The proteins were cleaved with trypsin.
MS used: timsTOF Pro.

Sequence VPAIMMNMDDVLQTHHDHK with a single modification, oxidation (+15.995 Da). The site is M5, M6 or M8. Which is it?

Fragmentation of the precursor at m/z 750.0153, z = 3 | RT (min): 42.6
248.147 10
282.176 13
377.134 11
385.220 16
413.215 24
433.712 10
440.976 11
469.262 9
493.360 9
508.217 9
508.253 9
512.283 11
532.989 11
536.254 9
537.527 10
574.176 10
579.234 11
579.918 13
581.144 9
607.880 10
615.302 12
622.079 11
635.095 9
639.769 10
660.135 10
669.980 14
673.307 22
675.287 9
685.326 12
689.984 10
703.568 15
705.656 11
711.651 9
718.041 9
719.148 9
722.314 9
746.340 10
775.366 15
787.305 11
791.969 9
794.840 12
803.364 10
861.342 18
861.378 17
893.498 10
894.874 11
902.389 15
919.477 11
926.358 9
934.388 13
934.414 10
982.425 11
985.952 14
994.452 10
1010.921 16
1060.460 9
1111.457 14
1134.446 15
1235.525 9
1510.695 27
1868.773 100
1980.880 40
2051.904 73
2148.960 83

Compatible with y12++ at 746.340 and y13++ at 803.364: M8. Not compatible: M6. Putting the modification on M8 matches b5+ at 512.283, y12++ at 746.340 and y13++ at 803.364; putting it on M5 does not. The modification is assigned to M8: VPAIMMNM(+15.99)DDVLQTHHDHK.

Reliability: strong
Competing matches: VPAIMM(+15.99)NMDDVLQTHHDHK (very weak)
Matched peaks for the first candidate:
508.25 y8++
512.28 b5+
536.25 y4+
615.30 y10++
673.31 y5+
746.34 y12++
794.84 y13-NH3++
803.36 y13++
902.39 y15-CH4SO++
934.39 y15++
982.43 y16-NH3++
1134.45 b10+
1980.88 y16+
2051.90 y17+
2148.96 y18+